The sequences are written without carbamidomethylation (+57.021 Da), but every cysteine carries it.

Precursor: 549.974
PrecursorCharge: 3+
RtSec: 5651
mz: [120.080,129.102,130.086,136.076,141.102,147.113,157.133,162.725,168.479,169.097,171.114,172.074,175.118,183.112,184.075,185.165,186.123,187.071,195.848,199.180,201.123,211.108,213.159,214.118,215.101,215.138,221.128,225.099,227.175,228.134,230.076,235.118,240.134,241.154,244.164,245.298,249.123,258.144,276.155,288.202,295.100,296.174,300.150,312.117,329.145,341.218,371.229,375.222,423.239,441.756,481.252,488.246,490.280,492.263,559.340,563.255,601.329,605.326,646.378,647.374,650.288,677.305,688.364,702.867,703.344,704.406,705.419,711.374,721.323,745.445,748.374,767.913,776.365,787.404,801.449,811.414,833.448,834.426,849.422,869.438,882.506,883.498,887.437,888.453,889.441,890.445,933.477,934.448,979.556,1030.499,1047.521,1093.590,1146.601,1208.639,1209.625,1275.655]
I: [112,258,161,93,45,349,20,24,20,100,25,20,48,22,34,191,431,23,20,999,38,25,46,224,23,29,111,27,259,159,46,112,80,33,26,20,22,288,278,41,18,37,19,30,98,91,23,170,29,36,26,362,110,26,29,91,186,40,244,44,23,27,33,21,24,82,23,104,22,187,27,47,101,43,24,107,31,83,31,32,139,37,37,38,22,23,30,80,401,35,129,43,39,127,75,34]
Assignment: ILNVDNPHVSAIVEK
Posterior probability: 0.99
PTMs: none; Molecular formula: C73H122N20O23; Calculated monoisotopic mass: 1646.8992 Da; Precursor neutral mass: 1646.900 Da
Interpreted peaks:
147.113: y1
276.155: y2
375.222: y3
559.340: y5
646.378: y6
745.445: y7
882.506: y8
441.756: y8²⁺
979.556: y9
490.280: y9²⁺
1093.590: y10
1208.639: y11
711.374: y13²⁺
767.913: y14²⁺
227.175: b2
341.218: b3
129.102: y1-H2O
130.086: y1-NH3
258.144: y2-H2O
702.867: y13-NH3²⁺
199.180: a2
185.165: int. IV-CO
186.123: int. NV-CO
213.159: int. IV
214.118: int. NV
215.101: int. VD
228.134: int. LN
230.076: int. DN
235.118: int. PH
329.145: int. NVD
371.229: int. VSAI

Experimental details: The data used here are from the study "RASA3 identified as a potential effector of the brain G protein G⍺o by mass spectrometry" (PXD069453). Sampled organism(s): Mus musculus. Conditions of this sample: material: whole brain lysate immunoprecipitate; treatment: control IgG IP; extract: gel plug in-gel tryptic digest. The enzyme used for digestion was trypsin. Instrument: Q Exactive Plus, HCD.